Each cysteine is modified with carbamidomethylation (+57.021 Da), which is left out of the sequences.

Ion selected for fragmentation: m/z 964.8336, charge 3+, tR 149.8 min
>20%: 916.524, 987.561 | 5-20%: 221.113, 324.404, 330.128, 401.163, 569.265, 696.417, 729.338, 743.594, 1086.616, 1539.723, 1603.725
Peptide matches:
1. VDDVASAAGTLGYELLCAVAPRVPFVTT	0.60
Precursor neutral mass: 2891.479 Da
Peak assignments:
221.113 → y2+
330.128 → b3+
401.163 → int. DDVA
696.417 → int. PRVPFV
729.338 → b8+
916.524 → y8+
987.561 → y9+
1086.616 → y10+

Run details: The specimen is from Salmonella enterica subsp. enterica serovar Typhimurium str. 14028S. Conditions of this sample: strain: 14028s (NCTC 12023); genotype: wild type; material: whole cell lysate; treatment: growth temperature 20 °C; medium: LB medium. The protease used was trypsin. The data come from Q Exactive.